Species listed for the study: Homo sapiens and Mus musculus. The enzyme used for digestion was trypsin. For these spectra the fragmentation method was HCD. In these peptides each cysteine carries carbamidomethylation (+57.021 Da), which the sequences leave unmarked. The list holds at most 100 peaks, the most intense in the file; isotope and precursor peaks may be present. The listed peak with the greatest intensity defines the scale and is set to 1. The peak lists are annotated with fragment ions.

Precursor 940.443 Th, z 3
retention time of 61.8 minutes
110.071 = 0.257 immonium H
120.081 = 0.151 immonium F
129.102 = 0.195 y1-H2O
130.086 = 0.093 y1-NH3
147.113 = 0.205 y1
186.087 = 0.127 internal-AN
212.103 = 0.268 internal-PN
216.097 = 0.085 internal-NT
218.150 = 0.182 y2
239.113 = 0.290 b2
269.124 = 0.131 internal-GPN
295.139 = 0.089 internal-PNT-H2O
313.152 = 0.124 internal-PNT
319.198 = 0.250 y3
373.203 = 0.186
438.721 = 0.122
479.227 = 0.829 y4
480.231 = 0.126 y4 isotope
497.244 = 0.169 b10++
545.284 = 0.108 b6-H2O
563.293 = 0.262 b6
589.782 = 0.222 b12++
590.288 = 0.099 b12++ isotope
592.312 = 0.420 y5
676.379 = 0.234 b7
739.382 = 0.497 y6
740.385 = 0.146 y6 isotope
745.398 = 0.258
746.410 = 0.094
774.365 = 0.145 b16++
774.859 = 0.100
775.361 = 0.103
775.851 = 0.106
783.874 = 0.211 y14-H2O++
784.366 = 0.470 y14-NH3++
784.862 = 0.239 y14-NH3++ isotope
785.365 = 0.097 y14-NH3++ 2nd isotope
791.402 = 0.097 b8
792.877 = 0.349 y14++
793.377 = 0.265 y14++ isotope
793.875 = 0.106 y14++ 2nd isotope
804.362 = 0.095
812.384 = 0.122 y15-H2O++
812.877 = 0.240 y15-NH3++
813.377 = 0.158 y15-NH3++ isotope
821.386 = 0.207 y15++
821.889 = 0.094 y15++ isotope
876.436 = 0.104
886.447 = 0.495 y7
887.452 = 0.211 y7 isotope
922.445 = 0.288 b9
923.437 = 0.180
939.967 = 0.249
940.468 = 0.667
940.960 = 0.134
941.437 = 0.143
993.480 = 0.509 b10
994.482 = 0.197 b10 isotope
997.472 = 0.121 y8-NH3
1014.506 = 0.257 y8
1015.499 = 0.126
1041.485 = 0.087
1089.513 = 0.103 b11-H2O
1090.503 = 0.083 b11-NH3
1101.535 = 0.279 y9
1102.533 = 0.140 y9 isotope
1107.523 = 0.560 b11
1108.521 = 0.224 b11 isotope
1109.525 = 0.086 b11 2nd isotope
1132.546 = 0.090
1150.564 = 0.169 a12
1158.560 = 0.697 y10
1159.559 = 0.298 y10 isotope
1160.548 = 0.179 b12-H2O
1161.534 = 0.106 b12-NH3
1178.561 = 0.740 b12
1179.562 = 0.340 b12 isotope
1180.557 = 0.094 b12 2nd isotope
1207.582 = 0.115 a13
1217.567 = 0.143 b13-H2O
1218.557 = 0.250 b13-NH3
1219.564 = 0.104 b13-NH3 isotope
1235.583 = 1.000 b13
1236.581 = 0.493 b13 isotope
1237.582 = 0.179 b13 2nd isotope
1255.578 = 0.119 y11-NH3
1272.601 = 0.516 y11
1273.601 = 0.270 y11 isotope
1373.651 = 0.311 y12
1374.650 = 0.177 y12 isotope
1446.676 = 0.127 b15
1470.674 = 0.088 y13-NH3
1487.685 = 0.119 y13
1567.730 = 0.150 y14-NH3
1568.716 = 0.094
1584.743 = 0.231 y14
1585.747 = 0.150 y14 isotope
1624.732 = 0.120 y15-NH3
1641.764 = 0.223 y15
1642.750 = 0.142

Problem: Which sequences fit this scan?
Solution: HTGPGILS(fo)MANAGPNTNGSQFFICTAK, probability 90%

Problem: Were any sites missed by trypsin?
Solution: None were missed.

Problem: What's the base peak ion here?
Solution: m/z 1235.583 is b13: the first 13 residues (HTGPGILSMANAG), charge 1+.

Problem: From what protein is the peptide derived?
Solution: Peptidyl-prolyl cis-trans isomerase A (PPIA, P62937, Homo sapiens), residues 92 to 118 (other genes whose proteins hold it: 1).

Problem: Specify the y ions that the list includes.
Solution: y1, y2, y3, y4, y5, y6, y7, y8, y9, y10, y11, y12, y13, y14 and y15.